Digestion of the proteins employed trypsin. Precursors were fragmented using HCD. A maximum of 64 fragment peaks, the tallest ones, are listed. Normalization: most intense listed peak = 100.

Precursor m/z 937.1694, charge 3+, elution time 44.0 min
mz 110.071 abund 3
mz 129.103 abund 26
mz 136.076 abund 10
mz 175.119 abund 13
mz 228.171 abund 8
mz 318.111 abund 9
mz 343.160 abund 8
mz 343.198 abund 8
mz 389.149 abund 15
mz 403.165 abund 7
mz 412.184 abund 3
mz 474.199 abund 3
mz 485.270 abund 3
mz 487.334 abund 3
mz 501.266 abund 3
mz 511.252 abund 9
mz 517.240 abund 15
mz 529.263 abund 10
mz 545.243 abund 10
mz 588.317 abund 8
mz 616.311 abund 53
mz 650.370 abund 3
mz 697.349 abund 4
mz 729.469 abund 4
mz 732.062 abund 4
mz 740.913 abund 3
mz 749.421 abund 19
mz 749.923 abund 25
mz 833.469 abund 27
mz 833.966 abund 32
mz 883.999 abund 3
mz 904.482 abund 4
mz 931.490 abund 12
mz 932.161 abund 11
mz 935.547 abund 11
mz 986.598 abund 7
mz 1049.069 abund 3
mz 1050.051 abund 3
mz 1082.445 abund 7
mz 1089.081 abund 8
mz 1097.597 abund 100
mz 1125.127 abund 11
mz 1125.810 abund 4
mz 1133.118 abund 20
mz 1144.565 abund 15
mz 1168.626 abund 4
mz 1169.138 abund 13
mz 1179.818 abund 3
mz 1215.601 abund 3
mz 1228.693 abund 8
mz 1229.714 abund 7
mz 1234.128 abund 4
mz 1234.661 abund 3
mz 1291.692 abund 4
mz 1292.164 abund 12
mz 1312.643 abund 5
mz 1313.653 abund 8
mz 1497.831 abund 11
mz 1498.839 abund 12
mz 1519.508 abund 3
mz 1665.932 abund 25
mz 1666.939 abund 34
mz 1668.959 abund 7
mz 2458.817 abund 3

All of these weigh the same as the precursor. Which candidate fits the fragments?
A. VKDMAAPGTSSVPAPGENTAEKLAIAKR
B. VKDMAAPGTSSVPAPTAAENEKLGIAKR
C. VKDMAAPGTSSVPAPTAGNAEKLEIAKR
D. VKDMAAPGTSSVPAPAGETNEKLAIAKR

Choose C, VKDMAAPGTSSVPAPTAGNAEKLEIAKR.

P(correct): 0.99
Labelled peaks: y1 at 175.12 | b2 at 228.17 | internal-DMA at 318.11 | internal-PGTS at 343.16 | b3 at 343.20 | internal-DMAA at 389.15 | y4 at 487.33 | internal-PGTSSV at 529.26 | a6 at 588.32 | b6 at 616.31 | y12^2 at 650.37 | y6 at 729.47 | y14-NH3^2 at 740.91 | y14^2 at 749.42 | y14^2 M+1 at 749.92 | y16^2 at 833.47 | y16^2 M+1 at 833.97 | parent-NH3^3 at 931.49 | y8 at 986.60 | y21^2 at 1049.07 | y22-NH3^2 at 1089.08 | y22^2 at 1097.60 | y23^2 at 1133.12 | b12 at 1144.57 | y24^2 at 1168.63 | y11 at 1228.69 | y25^2 at 1234.13 | b14 at 1312.64 | y14 at 1497.83 | y14 M+1 at 1498.84 | y16 at 1665.93 | y16 M+1 at 1666.94